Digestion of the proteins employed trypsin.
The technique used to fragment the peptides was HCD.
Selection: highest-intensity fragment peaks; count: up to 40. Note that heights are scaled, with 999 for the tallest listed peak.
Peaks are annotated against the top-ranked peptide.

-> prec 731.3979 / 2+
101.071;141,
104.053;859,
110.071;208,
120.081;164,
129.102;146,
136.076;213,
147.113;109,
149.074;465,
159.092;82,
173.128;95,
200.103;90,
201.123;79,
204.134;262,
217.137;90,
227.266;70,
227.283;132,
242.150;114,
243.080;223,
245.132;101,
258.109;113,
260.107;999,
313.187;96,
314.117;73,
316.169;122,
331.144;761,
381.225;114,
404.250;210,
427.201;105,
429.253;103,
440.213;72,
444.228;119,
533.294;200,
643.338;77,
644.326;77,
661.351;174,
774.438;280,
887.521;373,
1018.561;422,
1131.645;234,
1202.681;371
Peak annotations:
- y1, 147.113
- y2, 204.134
- y4, 404.250
- y5, 533.294
- y6, 661.351
- y7, 774.438
- y8, 887.521
- y9, 1018.561
- y10, 1131.645
- y11, 1202.681
- b2, 260.107
- b3, 331.144
- b4, 444.228
- y1-H2O, 129.102
- y6-H2O, 643.338
- y6-NH3, 644.326
- b2-NH3, 243.080
- b3-NH3, 314.117
- b4-NH3, 427.201
- SI-CO internal, 173.128
- QA internal, 200.103
- SI internal, 201.123
- LM-CO internal, 217.137
- LQ internal, 242.150
- LM internal, 245.132
- QE internal, 258.109
- QAL internal, 313.187
- ALM internal, 316.169
- ALML internal, 429.253
- imm. Q, 101.071
- imm. M, 104.053
Top hit: MQALMLLQESIGK
Reliability: near certain, 99%
PTMs: none; Molecular formula: C63H112N16O19S2; Calculated mass: 1460.7731 Da; Precursor error: +5.6 ppm; Explained intensity: 83%; Cleavages seen: 10 of 12; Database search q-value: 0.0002; Measured neutral mass: 1460.781 Da; Peptide ends: one end was not made by the enzyme; Residues the ladder does not order: M1-Q2, S10-I11